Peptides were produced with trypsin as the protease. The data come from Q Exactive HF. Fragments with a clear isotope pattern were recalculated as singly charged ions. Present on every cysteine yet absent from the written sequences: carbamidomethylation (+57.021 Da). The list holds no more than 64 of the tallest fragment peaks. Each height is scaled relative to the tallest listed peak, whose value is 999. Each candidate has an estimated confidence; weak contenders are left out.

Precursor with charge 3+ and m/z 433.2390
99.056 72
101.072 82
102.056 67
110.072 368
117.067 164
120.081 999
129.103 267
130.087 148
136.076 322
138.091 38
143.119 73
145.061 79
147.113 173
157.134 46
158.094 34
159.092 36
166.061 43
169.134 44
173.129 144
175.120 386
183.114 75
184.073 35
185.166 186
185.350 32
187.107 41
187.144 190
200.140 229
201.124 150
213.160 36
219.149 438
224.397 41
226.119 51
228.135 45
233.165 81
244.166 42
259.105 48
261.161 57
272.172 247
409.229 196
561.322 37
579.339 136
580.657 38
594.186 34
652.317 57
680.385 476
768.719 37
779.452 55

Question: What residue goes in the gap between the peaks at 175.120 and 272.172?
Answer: The residue matching the gap of 97.052 is proline (P), residue mass 97.053.

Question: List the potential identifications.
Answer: GSNLFVTGIHPR (confidence 99%)

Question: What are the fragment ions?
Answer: y1+ 175.120 | y2+ 272.172 | y3+ 409.229 | y5+ 579.339 | y6+ 680.385 | y7+ 779.452 | b2+ 145.061 | b3+ 259.105 | y1-NH3+ 158.094 | a2+ 117.067 | internal VT-CO 173.129 | internal VT-H2O 183.114 | internal NL-CO 200.140 | internal VT 201.124 | internal NL 228.135 | internal LF-CO 233.165 | internal LF 261.161 | imm H 110.072 | imm F 120.081

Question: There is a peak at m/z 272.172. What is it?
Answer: The ion at m/z 272.172 is y2+, corresponding to the last 2 residues (PR), charge 1+.

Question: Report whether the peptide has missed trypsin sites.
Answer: No.

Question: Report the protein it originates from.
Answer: RRM domain-containing protein (SMACR_04425, A0A8S8ZS41), residues 73 to 84.

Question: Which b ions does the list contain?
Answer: b2 and b3.